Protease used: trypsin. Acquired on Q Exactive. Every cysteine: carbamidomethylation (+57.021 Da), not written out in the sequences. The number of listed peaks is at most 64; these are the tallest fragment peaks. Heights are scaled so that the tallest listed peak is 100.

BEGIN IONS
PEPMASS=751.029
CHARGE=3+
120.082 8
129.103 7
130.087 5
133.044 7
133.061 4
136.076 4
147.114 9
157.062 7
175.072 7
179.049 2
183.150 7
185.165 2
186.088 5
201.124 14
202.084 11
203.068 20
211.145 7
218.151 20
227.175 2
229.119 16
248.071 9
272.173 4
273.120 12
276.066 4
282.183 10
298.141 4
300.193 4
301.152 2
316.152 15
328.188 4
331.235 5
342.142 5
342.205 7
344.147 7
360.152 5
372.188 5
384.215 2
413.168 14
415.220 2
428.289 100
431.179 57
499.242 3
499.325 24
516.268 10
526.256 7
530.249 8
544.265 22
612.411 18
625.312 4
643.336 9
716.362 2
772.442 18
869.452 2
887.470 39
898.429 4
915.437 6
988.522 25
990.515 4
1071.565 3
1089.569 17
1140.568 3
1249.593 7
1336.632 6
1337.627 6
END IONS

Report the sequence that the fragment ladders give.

The 3+ precursor at m/z 751.029 corresponds to a neutral mass of 2250.065 Da.

In the y series, reading runs from the C-terminus and begins at water plus a proton (19.018):
y1 147.114: +128.096 = K
y2 218.151: +71.037 = A
y3 331.235: +113.084 = L/I
y4 428.289: +97.054 = P
y5 499.325: +71.036 = A
y6 612.411: +113.086 = L/I
y7 772.442: +160.031 = C(+57.02)
y8 887.470: +115.028 = perhaps D
y9 988.522: +101.052 = T
y10 1089.569: +101.047 = T
y11 1249.593: +160.024 = C(+57.02)
y12 1336.632: +87.039 = S
MH+ exceeds the last y ion by 914.44, corresponding to a gap, not read here

Take a proton (1.007) as the start and read the b series from the N-terminus:
b2 203.068: +202.061 = perhaps A + M, or D + S (order unknown)
b3 316.152: +113.084 = L/I
b4 431.179: +115.027 = D
b5 544.265: +113.086 = L/I
b6 643.336: +99.071 = V
b(n) 915.437: +272.101 = a gap, not read here

Putting the steps together: [202.061]LDLV[272.101]SCTT[115.028]CLAPLAK. This is not a full sequence. L stands for leucine or isoleucine, which have the same mass.

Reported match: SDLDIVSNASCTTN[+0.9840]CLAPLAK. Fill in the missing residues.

SD weighs 202.059, for the gap of 202.061.
SNA weighs 272.112, for the gap of 272.101.
N[+0.9840] weighs 115.027, for the gap of 115.028.
Calculated mass 2250.051 Da; observed 2250.065 Da.

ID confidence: almost certain
Assignments: y1-H2O (129.103), y1-NH3 (130.087), immonium C(cam) (133.044), y1 (147.114), a2 (175.072), int PL-CO (183.150), int NA (186.088), y2-NH3 (201.124), int SN (202.084), b2 (203.068), int PL (211.145), y2 (218.151), int DL (229.119), int SC (248.071), int SNA (273.120), int N[+0.9840]C (276.066), int LAP (282.183), b3-H2O (298.141), int IVS (300.193), int VSN (301.152), b3 (316.152), int DIV (328.188), y3 (331.235), int LDI (342.205), int DLD (344.147), int SNAS (360.152), int VSNA (372.188), b4-H2O (413.168), int DIVS (415.220), y4 (428.289), b4 (431.179), y5 (499.325), a5 (516.268), b5-H2O (526.256), b5 (544.265), y6 (612.411), b6 (643.336), y7 (772.442), y8 (887.470), b9-NH3 (898.429), b9 (915.437), y9 (988.522), y10-H2O (1071.565), y10 (1089.569), y11 (1249.593), y12 (1336.632), y12 13C (1337.627)